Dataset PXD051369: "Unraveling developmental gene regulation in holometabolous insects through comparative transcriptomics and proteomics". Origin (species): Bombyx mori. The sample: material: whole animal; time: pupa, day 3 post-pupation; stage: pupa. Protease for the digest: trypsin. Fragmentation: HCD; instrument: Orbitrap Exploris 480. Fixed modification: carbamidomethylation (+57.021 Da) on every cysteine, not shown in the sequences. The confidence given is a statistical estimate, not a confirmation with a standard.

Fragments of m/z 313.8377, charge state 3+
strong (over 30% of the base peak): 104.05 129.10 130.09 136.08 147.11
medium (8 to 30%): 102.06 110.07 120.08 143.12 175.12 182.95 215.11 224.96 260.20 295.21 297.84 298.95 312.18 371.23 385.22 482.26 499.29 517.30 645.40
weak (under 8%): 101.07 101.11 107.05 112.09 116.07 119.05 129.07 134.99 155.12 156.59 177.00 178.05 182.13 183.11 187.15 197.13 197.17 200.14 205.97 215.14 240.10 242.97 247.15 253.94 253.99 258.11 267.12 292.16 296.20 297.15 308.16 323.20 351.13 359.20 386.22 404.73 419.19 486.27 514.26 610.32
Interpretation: MYKEQIK
ID confidence: 0.98
Alternatives: none close
Mods: none; Chemical formula: C42H70N10O12S; Calculated monoisotopic mass: 938.4895 Da; Mass error: +1.8 ppm; Share of listed intensity explained: 53%
Peak assignments: imm(Q) at 101.07, imm(K) at 101.11, imm(E) at 102.06, imm(M) at 104.05, y1-H2O at 129.10, y1-NH3 at 130.09, imm(Y) at 136.08, y1 at 147.11, y2 at 260.20, a2 at 267.12, prec-NH3 3+ at 308.16, y5 2+ at 323.20, y3-NH3 at 371.23, y6 2+ at 404.73, y4-H2O at 499.29, y4 at 517.30, y5 at 645.40